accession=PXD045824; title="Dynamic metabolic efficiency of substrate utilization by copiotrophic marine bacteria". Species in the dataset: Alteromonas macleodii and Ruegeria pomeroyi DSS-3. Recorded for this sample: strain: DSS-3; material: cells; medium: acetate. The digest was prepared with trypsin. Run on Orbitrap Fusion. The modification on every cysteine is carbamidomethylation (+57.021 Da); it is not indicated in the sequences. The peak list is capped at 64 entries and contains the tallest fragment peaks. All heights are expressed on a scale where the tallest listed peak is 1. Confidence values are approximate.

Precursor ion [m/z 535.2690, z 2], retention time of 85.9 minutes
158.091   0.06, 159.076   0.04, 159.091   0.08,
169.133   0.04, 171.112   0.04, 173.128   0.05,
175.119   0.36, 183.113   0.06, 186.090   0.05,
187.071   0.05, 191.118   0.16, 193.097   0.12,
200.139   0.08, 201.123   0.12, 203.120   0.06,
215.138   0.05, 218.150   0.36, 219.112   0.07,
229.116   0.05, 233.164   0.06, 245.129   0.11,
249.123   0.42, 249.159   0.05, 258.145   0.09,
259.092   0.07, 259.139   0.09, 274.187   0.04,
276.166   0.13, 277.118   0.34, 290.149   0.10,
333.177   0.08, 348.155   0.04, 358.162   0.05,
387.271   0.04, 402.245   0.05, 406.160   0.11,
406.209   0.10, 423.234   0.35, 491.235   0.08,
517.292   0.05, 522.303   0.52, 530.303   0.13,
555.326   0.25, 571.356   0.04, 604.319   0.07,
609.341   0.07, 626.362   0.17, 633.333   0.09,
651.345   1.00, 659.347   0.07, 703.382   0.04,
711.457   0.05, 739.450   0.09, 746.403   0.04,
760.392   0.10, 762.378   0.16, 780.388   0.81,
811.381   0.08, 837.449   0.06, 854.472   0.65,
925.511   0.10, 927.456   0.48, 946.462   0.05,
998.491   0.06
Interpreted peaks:
175.119 → y1
276.166 → y2
423.234 → y3
522.303 → y4
651.345 → y5
780.388 → y6
927.456 → y7
998.491 → y8
290.149 → b3
158.091 → y1-17
259.139 → y2-17
406.209 → y3-17
633.333 → y5-18
762.378 → y6-18
491.235 → y8-17^2
191.118 → internal-AF-28
201.123 → internal-EV-28
219.112 → internal-AF
229.116 → internal-EV
249.123 → internal-FT
259.092 → internal-EE
277.118 → internal-FE
348.155 → internal-AFE
358.162 → internal-EEV
406.160 → internal-FEE
What it could be:
1. AAFEEVFTR: 99%
Mods: none
Molecular formula: C49H72N12O15
Error: -0.5 ppm
Residues the ladder does not order: none